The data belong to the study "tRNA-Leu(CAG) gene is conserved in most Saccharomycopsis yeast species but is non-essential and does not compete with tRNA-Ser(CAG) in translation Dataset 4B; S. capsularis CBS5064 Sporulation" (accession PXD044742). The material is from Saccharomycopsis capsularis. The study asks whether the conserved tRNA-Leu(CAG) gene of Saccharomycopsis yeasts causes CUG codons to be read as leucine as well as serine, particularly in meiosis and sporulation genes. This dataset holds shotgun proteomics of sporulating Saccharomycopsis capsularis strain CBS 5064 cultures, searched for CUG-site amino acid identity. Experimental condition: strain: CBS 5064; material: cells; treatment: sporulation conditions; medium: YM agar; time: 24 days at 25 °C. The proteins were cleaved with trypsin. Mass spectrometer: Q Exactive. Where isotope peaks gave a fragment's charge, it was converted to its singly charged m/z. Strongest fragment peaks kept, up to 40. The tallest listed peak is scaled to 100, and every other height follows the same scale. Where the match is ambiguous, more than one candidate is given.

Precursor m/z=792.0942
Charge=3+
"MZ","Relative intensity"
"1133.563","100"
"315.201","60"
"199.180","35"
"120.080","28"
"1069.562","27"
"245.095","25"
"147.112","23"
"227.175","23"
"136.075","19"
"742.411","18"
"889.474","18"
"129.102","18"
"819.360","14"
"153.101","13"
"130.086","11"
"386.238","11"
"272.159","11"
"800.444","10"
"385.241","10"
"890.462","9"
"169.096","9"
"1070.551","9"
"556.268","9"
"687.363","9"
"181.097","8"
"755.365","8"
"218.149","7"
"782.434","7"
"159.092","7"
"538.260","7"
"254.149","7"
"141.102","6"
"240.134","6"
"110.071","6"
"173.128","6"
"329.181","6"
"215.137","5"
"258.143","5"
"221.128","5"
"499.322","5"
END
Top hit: IITGLSSGALASVAPMFGGELSPAK (90%)
Molecular formula: C106H176N26O33S | Theoretical neutral mass: 2373.2614 Da | Share of listed intensity explained: 63% | Protein match: Hexose transporter (DASC09_048130, A0AAV5QRE7) | Location: 167-191 | Measured neutral mass: 2373.261 Da | Order not fixed by the main ion series: T3-G4, L5-A9, L10-A14, P15-S22
Fragment matches: 120.080 immonium F | 129.102 y1-H2O | 130.086 y1-NH3 | 141.102 internal AP-CO | 147.112 y1 | 169.096 internal AP | 199.180 a2 | 215.137 internal IT | 218.149 y2 | 227.175 b2 | 240.134 internal GLS-H2O | 254.149 internal ITG-H2O | 258.143 internal GLS | 272.159 internal ITG | 315.201 y3 | 329.181 internal SGAL | 385.241 b4 | 782.434 b9-H2O | 800.444 b9 | 1133.563 y11